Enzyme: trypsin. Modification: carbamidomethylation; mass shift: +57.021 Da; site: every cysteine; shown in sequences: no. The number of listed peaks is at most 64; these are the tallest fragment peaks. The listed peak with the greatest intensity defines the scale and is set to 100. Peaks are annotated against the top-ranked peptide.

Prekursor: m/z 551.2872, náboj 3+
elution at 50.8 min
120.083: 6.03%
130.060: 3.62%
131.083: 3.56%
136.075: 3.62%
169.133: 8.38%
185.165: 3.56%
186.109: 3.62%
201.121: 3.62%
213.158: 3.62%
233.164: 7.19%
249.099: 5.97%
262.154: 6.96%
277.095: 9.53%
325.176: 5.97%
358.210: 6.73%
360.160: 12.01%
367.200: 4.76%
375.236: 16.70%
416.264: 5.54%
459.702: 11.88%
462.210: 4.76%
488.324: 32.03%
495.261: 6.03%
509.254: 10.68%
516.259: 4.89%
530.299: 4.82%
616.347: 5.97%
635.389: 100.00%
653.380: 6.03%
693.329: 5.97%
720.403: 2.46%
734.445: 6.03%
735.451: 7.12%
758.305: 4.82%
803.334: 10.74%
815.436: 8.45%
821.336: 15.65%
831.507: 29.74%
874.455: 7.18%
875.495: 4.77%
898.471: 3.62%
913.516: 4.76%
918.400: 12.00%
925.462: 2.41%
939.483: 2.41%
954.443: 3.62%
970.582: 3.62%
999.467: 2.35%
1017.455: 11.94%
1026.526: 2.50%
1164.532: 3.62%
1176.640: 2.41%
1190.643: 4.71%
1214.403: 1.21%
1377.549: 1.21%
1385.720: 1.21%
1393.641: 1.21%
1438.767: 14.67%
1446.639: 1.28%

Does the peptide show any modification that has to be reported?
Yes: oxidation on M1.

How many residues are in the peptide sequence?
Its length is 14 residues.

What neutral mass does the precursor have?
By the relation M = (m/z − 1.00728) × 3, M is 1650.840 Da.

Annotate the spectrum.
262.154 is y2 +SR | 375.236 is y3 +L | 488.324 is y4 +I | 635.389 is y5 +F | 734.445 is y6 +V | 831.507 is y7 +P | 416.264 is y7++ | 1190.643 is y10 +PFD | 462.210 is b4 | 821.336 is b7 +PFD | 918.400 is b8 +P | 459.702 is b8++ | 1017.455 is b9 +V | 1164.532 is b10 +F | 358.210 is y3-NH3 | 803.334 is b7-H2O | 999.467 is b9-H2O | 201.121 is int. LS | 120.083 is imm(F)

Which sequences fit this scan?
M[Oxidation]EGKPFDPVFILSR
How sure: secure

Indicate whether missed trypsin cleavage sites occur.
Zero.